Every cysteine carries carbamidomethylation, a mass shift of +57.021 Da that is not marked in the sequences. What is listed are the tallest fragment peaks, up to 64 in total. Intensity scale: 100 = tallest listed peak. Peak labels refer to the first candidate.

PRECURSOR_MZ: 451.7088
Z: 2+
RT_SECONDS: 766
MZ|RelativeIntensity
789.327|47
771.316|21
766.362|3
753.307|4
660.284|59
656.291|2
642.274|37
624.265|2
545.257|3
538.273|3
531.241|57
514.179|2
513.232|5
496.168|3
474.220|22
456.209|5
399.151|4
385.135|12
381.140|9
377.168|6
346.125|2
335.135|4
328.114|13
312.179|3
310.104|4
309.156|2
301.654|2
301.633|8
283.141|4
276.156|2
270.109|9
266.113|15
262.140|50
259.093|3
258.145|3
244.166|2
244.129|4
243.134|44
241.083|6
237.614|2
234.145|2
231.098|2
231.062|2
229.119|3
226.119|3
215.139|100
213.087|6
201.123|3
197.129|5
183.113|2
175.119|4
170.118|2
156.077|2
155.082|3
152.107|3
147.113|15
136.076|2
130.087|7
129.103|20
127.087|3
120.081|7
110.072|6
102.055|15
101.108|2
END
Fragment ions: y1 147.113, y2 276.156, y5 545.257, y7 789.327, b2 229.119, y1-H2O 129.103, y1-NH3 130.087, y2-H2O 258.145, y6-H2O 656.291, y7-H2O 771.316, a2 201.123, immonium K 101.108, immonium E 102.055
Call: LDEGPDEK
Reliability: 75%

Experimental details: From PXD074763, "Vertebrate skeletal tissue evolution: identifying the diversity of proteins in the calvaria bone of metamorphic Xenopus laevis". Sample: Xenopus laevis. Stage NF60 calvaria cleaned with collagenase/trypsin and dried, chondroitinase-treated, then extracted sequentially with 4 M guanidine (E1) and 0.5 M EDTA (E2). SP3 cleanup and trypsin digestion, reversed-phase nanoLC on UltiMate 3000 with Q Exactive HF-X, HCD. Conditions of this sample: material: calvaria bone (frontoparietal); time: stage NF60 (metamorphic tadpole). Proteolysis: trypsin. Measured on Q Exactive HF-X (HCD).